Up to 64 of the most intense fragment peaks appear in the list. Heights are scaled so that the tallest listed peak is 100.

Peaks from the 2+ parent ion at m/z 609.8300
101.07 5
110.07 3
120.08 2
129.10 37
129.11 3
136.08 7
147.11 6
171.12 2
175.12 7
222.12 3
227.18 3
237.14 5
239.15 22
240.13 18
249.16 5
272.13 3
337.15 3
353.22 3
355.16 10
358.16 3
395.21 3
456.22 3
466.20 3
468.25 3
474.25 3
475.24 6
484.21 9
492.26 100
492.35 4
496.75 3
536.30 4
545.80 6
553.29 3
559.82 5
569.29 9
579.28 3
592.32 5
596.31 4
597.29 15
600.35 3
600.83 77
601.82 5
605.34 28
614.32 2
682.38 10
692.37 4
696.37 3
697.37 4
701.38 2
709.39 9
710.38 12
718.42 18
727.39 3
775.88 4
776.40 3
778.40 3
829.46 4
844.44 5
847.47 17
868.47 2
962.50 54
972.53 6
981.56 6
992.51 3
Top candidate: QKDELIPYGR
Conf.: confident
Modified residues: none | Error: +4.1 ppm | Intensity explained: 71% | Bonds covered: 8 of 9 | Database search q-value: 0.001 | Organism: Acididesulfobacillus acetoxydans | Measured neutral mass: 1217.645 Da | Termini: one end was not made by the enzyme
Peaks accounted for: a1 at 101.07, imm(R) at 129.11, imm(Y) at 136.08, y1 at 175.12, internal-LI at 227.18, b2-H2O at 239.15, b2-NH3 at 240.13, b3-NH3 at 355.16, internal-DEL at 358.16, y3 at 395.21, y4-H2O at 474.25, y4-NH3 at 475.24, b4-NH3 at 484.21, y4 at 492.26, y9++ at 545.80, b5-H2O at 596.31, b5-NH3 at 597.29, parent-H2O++ at 600.83, y5 at 605.34, b5 at 614.32, b6-H2O at 709.39, b6-NH3 at 710.38, y6 at 718.42, y7-H2O at 829.46, y7 at 847.47, y8 at 962.50

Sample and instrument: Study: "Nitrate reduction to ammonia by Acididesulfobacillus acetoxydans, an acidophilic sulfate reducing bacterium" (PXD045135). Biological source: Acididesulfobacillus acetoxydans. The sample: strain: DSM 29876; material: cells; medium: anoxic basal medium with glycerol and yeast extract; time: mid-exponential phase; treatment: nitrate as electron acceptor (20 mM nitrate). Proteins were proteolysed with trypsin. The spectra come from Orbitrap Exploris 480, and fragmentation was by HCD.